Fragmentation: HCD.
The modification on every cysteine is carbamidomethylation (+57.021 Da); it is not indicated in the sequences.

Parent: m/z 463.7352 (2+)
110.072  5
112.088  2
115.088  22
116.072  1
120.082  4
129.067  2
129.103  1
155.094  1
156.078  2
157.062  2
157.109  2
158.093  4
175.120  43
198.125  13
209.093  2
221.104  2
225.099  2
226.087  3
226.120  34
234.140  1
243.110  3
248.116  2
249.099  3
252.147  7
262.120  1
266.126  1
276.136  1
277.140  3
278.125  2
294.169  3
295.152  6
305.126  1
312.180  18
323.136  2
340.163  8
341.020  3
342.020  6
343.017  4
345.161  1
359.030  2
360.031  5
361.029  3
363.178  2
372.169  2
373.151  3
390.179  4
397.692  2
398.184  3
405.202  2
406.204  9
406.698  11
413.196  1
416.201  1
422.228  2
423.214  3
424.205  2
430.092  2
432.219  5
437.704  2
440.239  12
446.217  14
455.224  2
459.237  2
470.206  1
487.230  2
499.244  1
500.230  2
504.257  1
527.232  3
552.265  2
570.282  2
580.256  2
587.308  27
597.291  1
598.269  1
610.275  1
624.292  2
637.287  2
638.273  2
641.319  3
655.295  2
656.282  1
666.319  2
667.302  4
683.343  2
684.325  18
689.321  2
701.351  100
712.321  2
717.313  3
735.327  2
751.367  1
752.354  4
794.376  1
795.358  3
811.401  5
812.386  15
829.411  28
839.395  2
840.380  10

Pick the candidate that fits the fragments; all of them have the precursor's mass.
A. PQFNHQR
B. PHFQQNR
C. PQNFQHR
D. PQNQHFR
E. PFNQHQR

Option C.

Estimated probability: 0.99
Fragment assignments:
- 110.07: imm. H
- 112.09: imm. R-17
- 120.08: imm. F
- 157.11: y1-18
- 158.09: y1-17
- 175.12: y1
- 198.13: a2
- 209.09: b2-17
- 226.12: b2
- 243.11: int QN
- 262.12: int NF
- 266.13: int QH
- 276.14: int FQ
- 294.17: y2-18
- 295.15: y2-17
- 312.18: y2
- 323.14: b3-17
- 340.16: b3
- 390.18: int QNF
- 406.70: y6-17^2
- 413.20: int FQH
- 422.23: y3-18
- 423.21: y3-17
- 440.24: y3
- 455.22: precursor-17^2
- 459.24: a4
- 470.21: b4-17
- 487.23: b4
- 570.28: y4-17
- 587.31: y4
- 598.27: b5-17
- 684.33: y5-17
- 701.35: y5
- 735.33: b6-17
- 752.35: b6
- 812.39: y6-17
- 829.41: y6